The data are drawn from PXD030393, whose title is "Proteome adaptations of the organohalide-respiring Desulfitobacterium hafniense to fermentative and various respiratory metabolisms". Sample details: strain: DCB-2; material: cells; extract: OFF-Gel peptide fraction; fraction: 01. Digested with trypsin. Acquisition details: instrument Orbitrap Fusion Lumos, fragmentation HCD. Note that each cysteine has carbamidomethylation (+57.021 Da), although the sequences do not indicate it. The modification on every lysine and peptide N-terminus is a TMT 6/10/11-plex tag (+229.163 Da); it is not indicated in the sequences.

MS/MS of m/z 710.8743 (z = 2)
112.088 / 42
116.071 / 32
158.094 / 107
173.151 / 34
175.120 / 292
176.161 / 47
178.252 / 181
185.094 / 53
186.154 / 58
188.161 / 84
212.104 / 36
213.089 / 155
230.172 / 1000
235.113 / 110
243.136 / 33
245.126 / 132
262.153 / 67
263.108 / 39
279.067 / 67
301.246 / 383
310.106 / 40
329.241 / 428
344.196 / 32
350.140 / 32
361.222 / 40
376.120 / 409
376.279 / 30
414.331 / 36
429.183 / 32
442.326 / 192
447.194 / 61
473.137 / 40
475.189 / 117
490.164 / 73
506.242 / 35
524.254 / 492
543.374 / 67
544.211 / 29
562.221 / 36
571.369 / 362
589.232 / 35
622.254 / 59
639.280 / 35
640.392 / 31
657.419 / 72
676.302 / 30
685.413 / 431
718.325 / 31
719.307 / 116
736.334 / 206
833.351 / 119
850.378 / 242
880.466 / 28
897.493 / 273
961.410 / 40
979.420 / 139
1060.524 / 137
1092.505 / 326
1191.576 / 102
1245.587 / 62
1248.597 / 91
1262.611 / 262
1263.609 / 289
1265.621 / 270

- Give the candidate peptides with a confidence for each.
  VLENPDM[Dioxidation]VSR
Probability: 90%

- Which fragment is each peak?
    175.120 y1 +R
  262.153 y2 +S
  361.222 y3 +V
  524.254 y4 +M[Dioxidation]
  639.280 y5 +D
  736.334 y6 +P
  850.378 y7 +N
  979.420 y8 +E
  1092.505 y9 +L
  329.241 b1 +V
  442.326 b2 +L
  571.369 b3 +E
  685.413 b4 +N
  897.493 b6 +PD
  1060.524 b7 +M[Dioxidation]
  158.094 y1-NH3
  245.126 y2-NH3
  344.196 y3-NH3
  506.242 y4-H2O
  622.254 y5-NH3
  718.325 y6-H2O
  719.307 y6-NH3
  833.351 y7-NH3
  961.410 y8-H2O
  880.466 b6-NH3
  301.246 a1
  414.331 a2
  543.374 a3
  657.419 a4
  185.094 int(PD-CO)
  212.104 int(NP)
  213.089 int(PD)
  235.113 int(M[Dioxidation]V-CO)
  243.136 int(LE)
  263.108 int(M[Dioxidation]V)
  279.067 int(DM[Dioxidation])
  350.140 int(M[Dioxidation]VS)
  376.120 int(PDM[Dioxidation])
  475.189 int(PDM[Dioxidation]V)
  490.164 int(NPDM[Dioxidation])
  562.221 int(PDM[Dioxidation]VS)
  112.088 imm. R-NH3
  230.172 whole tag

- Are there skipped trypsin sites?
  Zero.

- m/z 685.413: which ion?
  You are looking at b4 at m/z 685.413, which corresponds to the first 4 residues (VLEN), charge 1+.

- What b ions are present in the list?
  b1, b2, b3, b4, b6 and b7.